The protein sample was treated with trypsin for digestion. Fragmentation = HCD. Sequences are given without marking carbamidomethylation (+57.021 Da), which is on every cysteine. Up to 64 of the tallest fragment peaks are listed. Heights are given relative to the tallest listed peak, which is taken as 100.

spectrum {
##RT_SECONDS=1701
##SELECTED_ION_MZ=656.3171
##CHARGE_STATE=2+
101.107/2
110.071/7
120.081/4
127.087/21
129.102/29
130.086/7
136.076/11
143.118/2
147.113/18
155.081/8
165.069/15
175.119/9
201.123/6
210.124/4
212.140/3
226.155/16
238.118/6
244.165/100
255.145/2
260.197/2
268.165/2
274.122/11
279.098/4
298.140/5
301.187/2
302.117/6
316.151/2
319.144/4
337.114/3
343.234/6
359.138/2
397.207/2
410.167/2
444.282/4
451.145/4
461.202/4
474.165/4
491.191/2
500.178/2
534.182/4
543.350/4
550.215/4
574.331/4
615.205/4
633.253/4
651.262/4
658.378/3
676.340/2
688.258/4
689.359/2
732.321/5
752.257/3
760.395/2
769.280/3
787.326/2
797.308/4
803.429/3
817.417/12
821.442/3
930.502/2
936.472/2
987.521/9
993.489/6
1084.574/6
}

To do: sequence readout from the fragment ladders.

The neutral mass is 1310.620 Da for the 2+ precursor at m/z 656.3171.

y series, C-terminal residue first, counted from water plus a proton (19.018):
y1 147.113: +128.095 = K
y2 244.165: +97.052 = P
y3 343.234: +99.069 = V
y4 444.282: +101.048 = T
y5 543.350: +99.068 = V
y6 658.378: +115.028 = D
y7 821.442: +163.064 = Y
y8 936.472: +115.030 = D
y9 993.489: +57.017 = G
The whole peptide (MH+) lies 318.14 above the last y ion, matching a stretch that the mass alone does not identify

Stepping through the b ions from the N-terminus, beginning from a proton (1.007):
b 319.144: +318.137 = a stretch that the mass alone does not identify
b 491.191: +172.047 = a mass that would fit D + G
b 769.280: +278.089 = a mass that would fit D + Y, or F + M, or M + M(+15.99)

What the steps support is <gap 318.137>GDYDVTVPK; they leave the rest open.

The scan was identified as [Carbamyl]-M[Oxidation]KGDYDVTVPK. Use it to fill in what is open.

- [Carbamyl]-M[Oxidation]K: calculated 318.136, observed 318.137
The whole peptide comes to 1310.618 Da, against 1310.620 measured.

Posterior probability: 99%
Peaks accounted for:
101.107	Imm-K
129.102	y1-18
130.086	y1-17
136.076	Imm-Y
147.113	y1
201.123	int VT
226.155	y2-18
244.165	y2
255.145	b2-64
279.098	int DY
298.140	int DVT-18
302.117	b2-17
316.151	int DVT
319.144	b2
343.234	y3
359.138	b3-17
444.282	y4
451.145	int GDYD
474.165	b4-17
491.191	b4
543.350	y5
658.378	y6
752.257	b6-17
769.280	b6
803.429	y7-18
821.442	y7
936.472	y8
993.489	y9